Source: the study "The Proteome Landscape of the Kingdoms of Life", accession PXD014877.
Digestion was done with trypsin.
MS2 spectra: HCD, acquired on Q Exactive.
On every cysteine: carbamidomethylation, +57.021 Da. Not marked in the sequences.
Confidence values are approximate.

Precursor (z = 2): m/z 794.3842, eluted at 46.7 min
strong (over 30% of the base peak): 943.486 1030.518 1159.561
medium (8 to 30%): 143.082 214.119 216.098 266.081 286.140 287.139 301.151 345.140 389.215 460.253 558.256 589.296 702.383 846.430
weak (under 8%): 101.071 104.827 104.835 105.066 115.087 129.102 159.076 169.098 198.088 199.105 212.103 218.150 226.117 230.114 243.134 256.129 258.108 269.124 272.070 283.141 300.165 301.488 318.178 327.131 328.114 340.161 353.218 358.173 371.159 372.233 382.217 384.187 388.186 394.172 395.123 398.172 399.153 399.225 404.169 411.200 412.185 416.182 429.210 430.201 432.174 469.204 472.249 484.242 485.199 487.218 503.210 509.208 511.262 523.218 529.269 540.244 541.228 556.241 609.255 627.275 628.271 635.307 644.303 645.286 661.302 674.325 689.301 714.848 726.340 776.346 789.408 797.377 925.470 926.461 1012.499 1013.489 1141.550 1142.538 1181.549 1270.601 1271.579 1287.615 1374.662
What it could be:
* AAASQESPGSLEAGNAK: 0.99
Modifications: none
Molecular formula: C64H106N20O27
Theoretical neutral mass: 1586.7536 Da
Mass error: +0.1 ppm
Explained intensity: 73%
Backbone bonds with an ion: 13 of 16
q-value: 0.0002
Protein: Sister chromatid cohesion protein PDS5 homolog A (PDS5A, Q5F3V3)
Protein's organism: Gallus gallus
Measured neutral mass: 1586.754 Da
Order not fixed by the main ion series: G14-N15, A16-K17
Fragment annotation: {"immonium Q": 101.071, "a2": 115.087, "y1-H2O": 129.102, "b2": 143.082, "internal AS": 159.076, "internal SQ-H2O": 198.088, "internal AAS-H2O": 212.103, "b3": 214.119, "internal SQ": 216.098, "y2": 218.150, "internal AAS": 230.114, "internal LE": 243.134, "internal QE": 258.108, "b4-H2O": 283.141, "b4": 301.151, "internal SQE-H2O": 327.131, "internal SQE": 345.140, "internal AASQ": 358.173, "internal ESPG": 371.159, "y4": 389.215, "b5-H2O": 411.200, "b5-NH3": 412.185, "b5": 429.210, "internal SQES": 432.174, "y5": 460.253, "y10²⁺": 472.249, "internal PGSLE": 484.242, "b6-H2O": 540.244, "b6-NH3": 541.228, "b6": 558.256, "y6": 589.296, "b7-H2O": 627.275, "y13-H2O²⁺": 635.307, "b7": 645.286, "y7": 702.383, "y8": 789.408, "y9": 846.430, "y10-H2O": 925.470, "y10-NH3": 926.461, "y10": 943.486, "y11-H2O": 1012.499, "y11-NH3": 1013.489, "y11": 1030.518, "y12-H2O": 1141.550, "y12-NH3": 1142.538, "y12": 1159.561, "b13-H2O": 1181.549, "y13-NH3": 1270.601, "y13": 1287.615, "y14": 1374.662}